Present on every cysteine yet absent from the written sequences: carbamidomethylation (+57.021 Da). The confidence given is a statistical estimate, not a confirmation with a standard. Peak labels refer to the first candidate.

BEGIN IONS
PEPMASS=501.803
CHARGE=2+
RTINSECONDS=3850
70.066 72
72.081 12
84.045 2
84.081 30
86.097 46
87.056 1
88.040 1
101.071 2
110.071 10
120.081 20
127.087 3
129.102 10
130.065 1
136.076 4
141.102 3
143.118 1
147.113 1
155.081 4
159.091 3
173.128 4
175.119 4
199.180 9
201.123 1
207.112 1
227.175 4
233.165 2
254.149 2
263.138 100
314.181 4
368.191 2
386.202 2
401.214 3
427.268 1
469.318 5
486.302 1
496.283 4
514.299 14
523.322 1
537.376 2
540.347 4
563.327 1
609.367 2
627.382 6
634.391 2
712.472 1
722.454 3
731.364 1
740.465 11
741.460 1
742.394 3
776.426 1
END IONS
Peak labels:
y2: 263.138
y6: 776.426
b2: 227.175
b4: 540.347
b5: 627.382
b6: 740.465
b4-NH3: 523.322
b5-H2O: 609.367
b6-H2O: 722.454
a2: 199.180
a6: 712.472
internal SI-CO: 173.128
internal SI: 201.123
internal K(+114.04)A: 314.181
internal K(+114.04)AS: 401.214
internal LK(+114.04)A: 427.268
internal LK(+114.04)AS: 514.299
P immonium: 70.066
L/I immonium: 86.097
F immonium: 120.081
Best match: LLK(+114.04)ASIPF
Reliability: 0.98
Modified residues: a diglycine remnant of ubiquitin on K3
Monoisotopic mass: 1001.5910 Da
Bond coverage: 4 of 7
Termini: one end was not made by the enzyme
Residues whose order the peaks leave open: K3-A4, P7-F8

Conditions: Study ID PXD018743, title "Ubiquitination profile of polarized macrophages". The sample analysed here came from Mus musculus. Sample details: material: macrophages; treatment: lipopolysaccharide; extract: K-ε-GG ubiquitin remnant peptide enrichment. Protease used: trypsin. Fragment spectra were generated by HCD and measured on Q Exactive.